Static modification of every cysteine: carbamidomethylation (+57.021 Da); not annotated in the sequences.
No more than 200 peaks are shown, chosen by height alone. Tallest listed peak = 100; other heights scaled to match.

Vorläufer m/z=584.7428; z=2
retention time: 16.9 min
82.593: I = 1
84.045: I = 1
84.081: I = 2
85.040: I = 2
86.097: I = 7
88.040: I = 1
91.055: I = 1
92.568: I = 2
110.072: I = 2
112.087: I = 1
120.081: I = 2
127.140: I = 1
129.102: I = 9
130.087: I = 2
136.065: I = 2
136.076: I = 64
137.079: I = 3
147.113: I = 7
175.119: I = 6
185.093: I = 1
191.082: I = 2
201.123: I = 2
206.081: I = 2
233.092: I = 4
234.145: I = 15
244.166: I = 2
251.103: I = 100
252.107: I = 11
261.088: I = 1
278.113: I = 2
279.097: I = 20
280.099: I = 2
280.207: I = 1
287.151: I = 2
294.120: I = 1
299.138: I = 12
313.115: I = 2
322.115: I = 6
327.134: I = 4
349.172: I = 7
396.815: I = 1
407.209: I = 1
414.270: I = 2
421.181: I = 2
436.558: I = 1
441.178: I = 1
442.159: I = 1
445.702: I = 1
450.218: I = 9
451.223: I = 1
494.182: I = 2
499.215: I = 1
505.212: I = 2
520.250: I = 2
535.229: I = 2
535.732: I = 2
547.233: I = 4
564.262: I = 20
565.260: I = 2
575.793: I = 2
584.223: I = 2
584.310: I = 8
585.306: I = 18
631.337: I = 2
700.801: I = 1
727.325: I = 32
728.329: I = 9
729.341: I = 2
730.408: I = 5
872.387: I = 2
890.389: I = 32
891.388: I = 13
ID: DYYYNTDSK
Posterior probability: 99%
PTMs: none
Chemical formula: C52H69N11O20
Precursor mass error: -0.8 ppm
Cleavages seen: 7 of 8
Organism: Homo sapiens
Neutral mass: 1167.471 Da
Stretches of unproven order: D1-Y2
Peak labels:
y1 147.113
y2 234.145
y3 349.172
y4 450.218
y5 564.262
y6 727.325
y7 890.389
y7²⁺ 445.702
b2 279.097
b3 442.159
y1-H2O 129.102
y1-NH3 130.087
y5-NH3 547.233
b2-H2O 261.088
a1 88.040
a2 251.103
int(YN) 278.113
int(YY-CO) 299.138
int(YY) 327.134
int(YYN) 441.178
K-NH3 immonium 84.081
Y immonium 136.076
Y immonium isotope 137.079
a2 isotope 252.107
b2 isotope 280.099
y4 isotope 451.223
y5 isotope 565.260
y6 isotope 728.329
y7 isotope 891.388

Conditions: Taxon: Homo sapiens. How were the ions fragmented? By HCD.